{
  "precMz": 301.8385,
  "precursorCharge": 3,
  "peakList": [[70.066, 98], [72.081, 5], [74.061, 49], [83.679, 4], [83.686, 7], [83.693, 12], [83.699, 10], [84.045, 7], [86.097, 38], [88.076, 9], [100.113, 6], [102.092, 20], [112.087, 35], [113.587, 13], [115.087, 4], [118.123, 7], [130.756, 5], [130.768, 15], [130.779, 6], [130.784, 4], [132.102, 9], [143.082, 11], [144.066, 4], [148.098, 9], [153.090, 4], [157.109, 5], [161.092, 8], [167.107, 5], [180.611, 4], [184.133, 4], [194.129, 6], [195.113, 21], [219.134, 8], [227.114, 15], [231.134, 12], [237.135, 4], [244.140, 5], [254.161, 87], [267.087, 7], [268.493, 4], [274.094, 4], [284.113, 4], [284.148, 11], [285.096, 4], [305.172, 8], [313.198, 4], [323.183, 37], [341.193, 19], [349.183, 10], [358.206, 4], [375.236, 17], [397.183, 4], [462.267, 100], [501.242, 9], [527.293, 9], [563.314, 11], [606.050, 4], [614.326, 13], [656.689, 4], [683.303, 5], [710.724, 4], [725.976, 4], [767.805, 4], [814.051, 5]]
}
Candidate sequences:
1. RPSTSRSL, very strong, 99%
Chemical formula: C36H66N14O13
Theoretical neutral mass: 902.4934 Da
Explained intensity: 59%
Bond coverage: 6 of 7
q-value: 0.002
From protein: Vimentin (VIM, P08670)
Position in protein: 45-52
Peak identities: 132.102: y1 | 219.134: y2 | 375.236: y3 | 462.267: y4 | 563.314: y5 | 254.161: b2 | 341.193: b3 | 358.206: y3-NH3 | 237.135: b2-NH3 | 323.183: b3-H2O | 313.198: a3 | 244.140: int(SR) | 70.066: imm. P | 74.061: imm. T | 86.097: imm. L/I | 112.087: imm. R-NH3

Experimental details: Origin (species): Homo sapiens. Sample conditions: material: leukemic blasts; clinical group: acute myeloid leukemia; extract: MHC class I peptides. Data were acquired on peptides that had not been treated with a protease. Instrument: Q Exactive HF.